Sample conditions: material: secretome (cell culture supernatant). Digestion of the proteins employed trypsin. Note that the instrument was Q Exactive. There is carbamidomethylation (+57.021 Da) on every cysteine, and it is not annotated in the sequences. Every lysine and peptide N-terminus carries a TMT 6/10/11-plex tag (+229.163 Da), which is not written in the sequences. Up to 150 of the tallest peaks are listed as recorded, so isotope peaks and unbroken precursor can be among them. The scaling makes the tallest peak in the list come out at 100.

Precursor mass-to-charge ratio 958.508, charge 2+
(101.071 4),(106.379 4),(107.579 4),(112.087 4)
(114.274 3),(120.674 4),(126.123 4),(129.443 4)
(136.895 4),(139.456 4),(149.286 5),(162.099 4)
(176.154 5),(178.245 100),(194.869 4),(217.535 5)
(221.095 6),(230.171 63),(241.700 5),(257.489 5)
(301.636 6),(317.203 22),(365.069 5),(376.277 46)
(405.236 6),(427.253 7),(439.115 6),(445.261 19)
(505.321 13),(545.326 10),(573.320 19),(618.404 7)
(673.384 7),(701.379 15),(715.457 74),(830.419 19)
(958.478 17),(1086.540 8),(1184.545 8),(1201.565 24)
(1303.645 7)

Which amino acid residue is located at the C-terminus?
The residue is lysine (K).

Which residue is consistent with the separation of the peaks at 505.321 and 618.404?
The gap amounts to 113.083; the matching residue is leucine or isoleucine (L/I) at residue mass 113.084.

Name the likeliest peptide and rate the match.
SQQQEQQDPLEK, 0.99

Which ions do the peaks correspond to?
y1 +K = 376.277; y2 +E = 505.321; y3 +L = 618.404; y4 +P = 715.457; b1 +S = 317.203; b2 +Q = 445.261; b3 +Q = 573.320; b4 +Q = 701.379; b5 +E = 830.419; b7 +QQ = 1086.540; b8 +D = 1201.565; b2-H2O = 427.253; b8-NH3 = 1184.545; a3 = 545.326; a4 = 673.384; immonium Q = 101.071; whole tag = 230.171; tag reporter = 126.123

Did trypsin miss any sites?
No missed cleavages.

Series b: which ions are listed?
b1, b2, b3, b4, b5, b7 and b8.

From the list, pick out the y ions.
y1, y2, y3 and y4.

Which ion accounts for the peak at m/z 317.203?
Identity of m/z 317.203: b1 - the first residue (S), charge 1+.